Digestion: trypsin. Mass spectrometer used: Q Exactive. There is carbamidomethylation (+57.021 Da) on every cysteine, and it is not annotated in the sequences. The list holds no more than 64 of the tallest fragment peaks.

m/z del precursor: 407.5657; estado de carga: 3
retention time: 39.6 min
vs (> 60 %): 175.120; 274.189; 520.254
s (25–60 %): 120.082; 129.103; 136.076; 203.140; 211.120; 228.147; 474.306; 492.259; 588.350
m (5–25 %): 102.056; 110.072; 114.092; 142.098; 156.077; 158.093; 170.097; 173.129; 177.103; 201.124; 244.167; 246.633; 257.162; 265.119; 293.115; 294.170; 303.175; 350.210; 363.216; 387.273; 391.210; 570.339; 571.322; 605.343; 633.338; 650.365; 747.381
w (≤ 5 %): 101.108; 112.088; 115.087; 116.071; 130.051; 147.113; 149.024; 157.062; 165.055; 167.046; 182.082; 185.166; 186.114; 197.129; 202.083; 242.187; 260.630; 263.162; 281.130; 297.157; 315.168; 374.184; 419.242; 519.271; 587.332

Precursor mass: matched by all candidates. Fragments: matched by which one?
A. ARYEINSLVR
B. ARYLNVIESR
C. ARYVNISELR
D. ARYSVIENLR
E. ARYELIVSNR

A. Matches (b and y ions) = 11 for A, 3 for B, 3 for C, 3 for D and 7 for E.

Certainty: very strong, 99%
Fragment ions:
y1 +R	175.120
y2 +V	274.189
y3 +L	387.273
y4 +S	474.306
y5 +N	588.350
b2 +AR	228.147
b3 +Y	391.210
b4 +E	520.254
b4^2	260.630
b5 +I	633.338
b6 +N	747.381
y1-NH3	158.093
y2-NH3	257.162
y5-H2O	570.339
y5-NH3	571.322
b2-NH3	211.120
b3-NH3	374.184
a3	363.216
a4	492.259
a5	605.343
int SL-CO	173.129
int SL	201.124
int NS	202.083
int YE-CO	265.119
int YE	293.115
int INS-H2O	297.157
int INS	315.168
imm(E)	102.056
imm(R-NH3)	112.088
imm(Y)	136.076